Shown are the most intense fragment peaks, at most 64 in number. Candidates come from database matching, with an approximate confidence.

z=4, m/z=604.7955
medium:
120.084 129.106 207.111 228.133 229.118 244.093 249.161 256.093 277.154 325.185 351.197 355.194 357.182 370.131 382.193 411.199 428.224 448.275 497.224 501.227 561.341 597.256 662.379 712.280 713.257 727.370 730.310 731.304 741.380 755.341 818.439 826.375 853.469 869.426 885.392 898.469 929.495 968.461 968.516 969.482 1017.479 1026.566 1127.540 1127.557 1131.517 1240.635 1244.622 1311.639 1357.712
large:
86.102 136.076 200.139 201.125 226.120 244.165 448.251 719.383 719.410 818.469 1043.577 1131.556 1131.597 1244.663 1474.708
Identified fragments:
y2: 244.165
y7: 898.469
y9: 1127.540
y10: 1240.635
y11: 1311.639
y12: 1474.708
b4: 501.227
b6: 730.310
y3-H2O: 355.194
b2-H2O: 256.093
b3-H2O: 370.131
b5-H2O: 597.256
b6-H2O: 712.280
b6-NH3: 713.257
imm. Y: 136.076
Hits:
1. [Carbamidomethyl]-DTNLNDVLYAIDNQHFIEPK: speculative, 30%
2. D[Carbamidomethyl]TNLNDVLYAIDNQHFIEPK: speculative, 5%

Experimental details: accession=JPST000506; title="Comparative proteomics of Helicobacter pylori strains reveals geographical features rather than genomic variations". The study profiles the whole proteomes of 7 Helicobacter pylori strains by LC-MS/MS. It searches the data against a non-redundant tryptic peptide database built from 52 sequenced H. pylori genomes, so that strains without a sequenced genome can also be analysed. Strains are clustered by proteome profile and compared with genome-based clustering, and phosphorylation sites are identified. Sample details: organism: Helicobacter pylori. Protein digestion was performed with trypsin.